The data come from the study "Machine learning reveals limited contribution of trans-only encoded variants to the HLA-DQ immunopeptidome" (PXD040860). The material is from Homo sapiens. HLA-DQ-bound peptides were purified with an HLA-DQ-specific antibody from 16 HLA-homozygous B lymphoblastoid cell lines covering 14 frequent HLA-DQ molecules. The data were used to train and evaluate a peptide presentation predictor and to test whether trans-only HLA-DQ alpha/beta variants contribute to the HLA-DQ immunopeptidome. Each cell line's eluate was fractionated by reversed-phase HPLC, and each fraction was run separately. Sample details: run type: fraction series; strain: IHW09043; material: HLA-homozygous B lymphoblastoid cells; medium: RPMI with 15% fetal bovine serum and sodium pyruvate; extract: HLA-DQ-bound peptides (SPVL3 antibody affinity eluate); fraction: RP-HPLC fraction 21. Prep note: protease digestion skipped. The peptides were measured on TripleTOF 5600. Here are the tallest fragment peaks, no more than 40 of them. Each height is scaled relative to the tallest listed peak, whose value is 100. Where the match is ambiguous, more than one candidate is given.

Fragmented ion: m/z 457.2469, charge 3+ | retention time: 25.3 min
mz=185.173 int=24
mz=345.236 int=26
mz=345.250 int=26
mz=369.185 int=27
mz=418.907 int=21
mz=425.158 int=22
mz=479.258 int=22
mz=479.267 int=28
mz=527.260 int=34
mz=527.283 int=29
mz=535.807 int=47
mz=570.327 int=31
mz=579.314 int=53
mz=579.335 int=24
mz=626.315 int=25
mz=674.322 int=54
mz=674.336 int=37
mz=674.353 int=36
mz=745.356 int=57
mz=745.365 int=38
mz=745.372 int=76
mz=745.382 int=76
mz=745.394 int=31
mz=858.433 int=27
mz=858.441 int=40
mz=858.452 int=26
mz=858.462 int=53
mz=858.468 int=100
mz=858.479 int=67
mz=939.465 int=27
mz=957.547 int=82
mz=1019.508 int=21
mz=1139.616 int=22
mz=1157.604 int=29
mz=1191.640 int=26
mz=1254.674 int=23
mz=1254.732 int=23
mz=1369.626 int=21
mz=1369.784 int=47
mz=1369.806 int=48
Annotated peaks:
* 527.260 = y(5)
* 674.336 = y(6) +F
* 745.372 = y(7) +A
* 858.462 = y(8) +I
* 479.267 = y(9)++ +V
* 535.807 = y(10)++ +L
* 579.335 = y(11)++ +S
* 1254.674 = y(12) +P
* 1139.616 = y(11)-H2O
* 570.327 = y(11)-H2O++
Match: DPSLVIAFGRGHT - 0.99
PTMs: none
Calculated monoisotopic mass: 1368.7150 Da
Precursor mass error: +2.8 ppm
Explained intensity: 24%
Bond coverage: 8 of 12
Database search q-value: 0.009
Taxon: Homo sapiens
Precursor neutral mass: 1368.719 Da